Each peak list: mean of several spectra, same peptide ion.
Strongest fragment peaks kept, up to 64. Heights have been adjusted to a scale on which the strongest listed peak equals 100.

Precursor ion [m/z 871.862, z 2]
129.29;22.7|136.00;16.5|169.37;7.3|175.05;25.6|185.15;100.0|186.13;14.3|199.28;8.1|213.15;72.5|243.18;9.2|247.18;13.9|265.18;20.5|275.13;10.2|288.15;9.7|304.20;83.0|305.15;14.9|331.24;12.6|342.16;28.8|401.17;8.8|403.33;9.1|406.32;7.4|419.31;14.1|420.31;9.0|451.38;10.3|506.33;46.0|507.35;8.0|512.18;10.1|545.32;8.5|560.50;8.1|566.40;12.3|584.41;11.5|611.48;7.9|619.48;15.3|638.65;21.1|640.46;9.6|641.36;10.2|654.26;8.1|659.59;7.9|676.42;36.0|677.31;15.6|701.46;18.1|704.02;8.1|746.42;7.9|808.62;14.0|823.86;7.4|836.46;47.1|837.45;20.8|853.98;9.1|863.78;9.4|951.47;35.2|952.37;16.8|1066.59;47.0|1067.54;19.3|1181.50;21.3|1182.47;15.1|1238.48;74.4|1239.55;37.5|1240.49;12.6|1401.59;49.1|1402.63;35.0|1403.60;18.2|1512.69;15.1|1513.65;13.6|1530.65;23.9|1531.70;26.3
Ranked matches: {"VIEYGDDDC(cam)GLSDER": "high, 99%"}
PTMs: carbamidomethylation on C9; Elemental formula: C70H107N19O31S; Calculated mass: 1741.7101 Da; Explained intensity: 69%; Order taken from the database: V1-I2
Peak identities:
* 185.15 = a2
* 304.20 = y2
* 1238.48 = y11
* 213.15 = b2
* 1401.59 = y12
* 836.46 = y7
* 1066.59 = y9
* 506.33 = y4
* 1239.55 = y11 isotope
* 676.42 = y6
* 951.47 = y8
* 1402.63 = y12 isotope
* 342.16 = b3
* 1531.70 = y13 isotope
* 175.05 = y1
* 1530.65 = y13
* 1181.50 = y10
* 837.45 = y7 isotope
* 701.46 = y12++
* 952.37 = y8 isotope
* 136.00 = imm Y
* 619.48 = y5
* 1182.47 = y10 isotope
* 1512.69 = y13-H2O
* 419.31 = y3
* 401.17 = y3-H2O
* 545.32 = b5-NH3
* 507.35 = y4 isotope

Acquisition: Source organism: Zea mays. Fragmentation by HCD. Fragments were measured at unit resolution, so match them within 0.5 m/z.